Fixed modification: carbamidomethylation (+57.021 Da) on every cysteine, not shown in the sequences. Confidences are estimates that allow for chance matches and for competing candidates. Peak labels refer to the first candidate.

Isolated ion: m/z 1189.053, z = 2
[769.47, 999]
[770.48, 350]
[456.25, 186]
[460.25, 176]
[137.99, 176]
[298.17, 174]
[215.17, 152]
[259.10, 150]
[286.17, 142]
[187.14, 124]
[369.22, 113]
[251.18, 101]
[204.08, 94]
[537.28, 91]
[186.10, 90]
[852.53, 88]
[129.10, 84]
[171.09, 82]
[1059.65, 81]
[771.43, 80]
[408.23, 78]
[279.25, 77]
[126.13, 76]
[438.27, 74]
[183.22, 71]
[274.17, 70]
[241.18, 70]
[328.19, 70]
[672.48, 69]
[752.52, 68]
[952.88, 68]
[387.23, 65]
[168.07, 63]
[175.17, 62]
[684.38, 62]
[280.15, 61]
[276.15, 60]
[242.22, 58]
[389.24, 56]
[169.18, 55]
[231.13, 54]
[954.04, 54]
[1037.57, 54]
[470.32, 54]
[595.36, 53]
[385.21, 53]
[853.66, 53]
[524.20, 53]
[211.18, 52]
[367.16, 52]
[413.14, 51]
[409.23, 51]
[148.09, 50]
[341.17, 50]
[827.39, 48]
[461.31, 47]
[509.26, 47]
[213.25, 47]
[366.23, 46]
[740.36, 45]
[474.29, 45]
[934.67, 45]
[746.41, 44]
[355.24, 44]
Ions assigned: no assignments
Sequences that fit: no peptide assigned
Precursor neutral mass: 2376.091 Da

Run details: This sample is of Homo sapiens origin. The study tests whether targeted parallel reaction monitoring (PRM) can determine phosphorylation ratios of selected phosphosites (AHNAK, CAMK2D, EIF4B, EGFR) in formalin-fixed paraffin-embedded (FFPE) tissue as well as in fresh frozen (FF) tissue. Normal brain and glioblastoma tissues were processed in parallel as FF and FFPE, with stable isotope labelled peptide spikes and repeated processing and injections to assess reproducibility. Experimental condition: material: fresh frozen brain tissue; clinical group: normal brain. Instrument | Orbitrap Fusion Lumos. Fragment tolerance: 0.5 m/z.